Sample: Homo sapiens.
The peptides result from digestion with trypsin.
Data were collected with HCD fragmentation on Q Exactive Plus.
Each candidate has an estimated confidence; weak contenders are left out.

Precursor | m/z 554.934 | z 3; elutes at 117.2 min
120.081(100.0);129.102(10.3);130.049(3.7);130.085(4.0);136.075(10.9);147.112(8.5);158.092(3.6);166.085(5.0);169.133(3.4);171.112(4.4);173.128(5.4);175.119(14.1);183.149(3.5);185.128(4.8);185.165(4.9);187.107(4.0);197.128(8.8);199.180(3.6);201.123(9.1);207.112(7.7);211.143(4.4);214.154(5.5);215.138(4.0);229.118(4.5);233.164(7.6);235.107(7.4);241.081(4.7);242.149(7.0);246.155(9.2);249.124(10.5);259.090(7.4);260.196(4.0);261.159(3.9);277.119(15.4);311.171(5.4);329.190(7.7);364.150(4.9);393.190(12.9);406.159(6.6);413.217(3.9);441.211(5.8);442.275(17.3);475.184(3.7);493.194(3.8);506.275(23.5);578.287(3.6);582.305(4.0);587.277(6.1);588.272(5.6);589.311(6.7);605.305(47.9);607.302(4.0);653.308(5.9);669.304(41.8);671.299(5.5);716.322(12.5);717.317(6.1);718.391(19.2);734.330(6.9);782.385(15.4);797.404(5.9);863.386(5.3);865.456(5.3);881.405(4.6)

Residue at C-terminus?
It is arginine (R).

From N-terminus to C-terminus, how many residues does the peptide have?
Number of residues: 13.

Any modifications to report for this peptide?
Yes. Modification(s): dioxidation on M9 and oxidation on M11.

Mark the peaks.
175.119 y1 | 246.155 y2 | 393.190 y3 | 506.275 y4 | 669.304 y5 | 782.385 y6 | 242.149 b2 | 734.330 b6 | 881.405 b7 | 158.092 y1-17 | 329.190 y3-64 | 442.275 y4-64 | 605.305 y5-64 | 718.391 y6-64 | 865.456 y7-64 | 311.171 b3-18 | 587.277 b5-18 | 588.272 b5-17 | 716.322 b6-18 | 863.386 b7-18 | 214.154 a2 | 173.128 int(LS-28) | 201.123 int(LS) | 207.112 int(SF-28) | 233.164 int(FI-28) | 235.107 int(SF) | 241.081 int(EE-18) | 249.124 int(FE-28) | 259.090 int(EE) | 261.159 int(FI) | 277.119 int(FE) | 364.150 int(SFE) | 406.159 int(FEE) | 493.194 int(SFEE) | 120.081 immonium F

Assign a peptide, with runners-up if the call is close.
1) QLSFEEFIM(+31.99)LM(+15.99)AR: 0.90

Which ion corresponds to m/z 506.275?
Ion: y4. m/z: 506.275. Corresponds to the last 4 residues (LMAR), charge 1+.

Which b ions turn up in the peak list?
b2, b6 and b7.

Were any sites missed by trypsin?
Missed cleavages: none.